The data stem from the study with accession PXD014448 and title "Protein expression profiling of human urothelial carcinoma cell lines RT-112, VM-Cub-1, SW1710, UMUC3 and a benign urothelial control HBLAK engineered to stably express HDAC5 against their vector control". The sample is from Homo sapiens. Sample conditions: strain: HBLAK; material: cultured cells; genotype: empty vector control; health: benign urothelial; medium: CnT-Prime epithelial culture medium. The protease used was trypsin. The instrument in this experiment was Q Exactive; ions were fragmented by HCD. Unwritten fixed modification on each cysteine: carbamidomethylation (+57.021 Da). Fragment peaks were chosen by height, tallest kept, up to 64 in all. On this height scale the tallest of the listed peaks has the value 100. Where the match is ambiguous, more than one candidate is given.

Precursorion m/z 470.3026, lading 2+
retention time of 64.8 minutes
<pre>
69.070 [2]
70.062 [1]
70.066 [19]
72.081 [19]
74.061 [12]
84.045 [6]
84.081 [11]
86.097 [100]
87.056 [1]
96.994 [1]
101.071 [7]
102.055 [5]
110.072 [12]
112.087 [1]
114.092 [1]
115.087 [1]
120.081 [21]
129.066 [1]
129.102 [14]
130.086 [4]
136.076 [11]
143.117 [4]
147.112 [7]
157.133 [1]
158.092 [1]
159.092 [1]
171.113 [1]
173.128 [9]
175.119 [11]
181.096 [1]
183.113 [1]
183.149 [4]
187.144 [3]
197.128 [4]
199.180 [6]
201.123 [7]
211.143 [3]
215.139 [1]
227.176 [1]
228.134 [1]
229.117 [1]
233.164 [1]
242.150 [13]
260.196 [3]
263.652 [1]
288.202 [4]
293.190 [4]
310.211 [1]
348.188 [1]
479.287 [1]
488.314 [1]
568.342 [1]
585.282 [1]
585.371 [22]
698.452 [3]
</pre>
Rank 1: GALLPLSIR, confident, 99%
Chemical formula: C43H78N12O11 | Calculated monoisotopic mass: 938.5913 Da | Error: -0.7 ppm | Intensity explained: 58% | Backbone bonds with an ion: 6 of 8
Assignments: 86.097 imm. L/I; 585.371 y5; 70.066 imm. P; 242.150 b3; 175.119 y1; 173.128 internal LS-CO; 201.123 internal LS; 101.071 a2; 199.180 internal LL-CO; 288.202 y2; 293.190 y5²⁺; 183.149 internal LP-CO; 211.143 internal LP; 698.452 y6; 183.113 internal LS-H2O; 488.314 y4; 158.092 y1-NH3; 129.066 b2; 112.087 imm. R-NH3; 568.342 y5-NH3; 227.176 internal LL